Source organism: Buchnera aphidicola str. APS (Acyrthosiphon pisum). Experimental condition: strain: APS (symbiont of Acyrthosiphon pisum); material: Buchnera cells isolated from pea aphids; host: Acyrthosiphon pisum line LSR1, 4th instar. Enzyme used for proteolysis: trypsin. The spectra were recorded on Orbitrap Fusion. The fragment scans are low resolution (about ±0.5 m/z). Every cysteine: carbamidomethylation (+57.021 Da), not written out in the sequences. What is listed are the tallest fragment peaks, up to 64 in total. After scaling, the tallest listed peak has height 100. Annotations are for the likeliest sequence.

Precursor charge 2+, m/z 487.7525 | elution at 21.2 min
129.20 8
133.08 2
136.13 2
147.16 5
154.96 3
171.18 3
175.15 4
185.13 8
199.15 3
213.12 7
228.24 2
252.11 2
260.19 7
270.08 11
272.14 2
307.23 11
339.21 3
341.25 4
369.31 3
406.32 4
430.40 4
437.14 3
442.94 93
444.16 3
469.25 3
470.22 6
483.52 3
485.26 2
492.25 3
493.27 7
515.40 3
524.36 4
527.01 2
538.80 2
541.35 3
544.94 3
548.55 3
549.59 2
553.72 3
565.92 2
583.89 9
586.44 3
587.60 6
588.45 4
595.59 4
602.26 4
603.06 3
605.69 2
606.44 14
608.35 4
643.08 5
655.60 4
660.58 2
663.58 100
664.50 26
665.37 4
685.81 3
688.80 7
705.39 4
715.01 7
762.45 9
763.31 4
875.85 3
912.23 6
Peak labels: 147.16 is y1, 307.23 is y2, 406.32 is y3, 493.27 is y4, 606.44 is y5, 705.39 is y6, 762.45 is y7, 213.12 is b2, 270.08 is b3, 369.31 is b4, 129.20 is y1-H2O, 252.11 is b3-H2O, 185.13 is a2, 341.25 is a4, 541.35 is a6, 763.31 is y7 iso1
Proposed peptides:
#1 DPGVISVCK (60%)
#2 DPGVLSVCK (35%)
Mass alone cannot separate the I and L versions.
Observed mass: 973.490 Da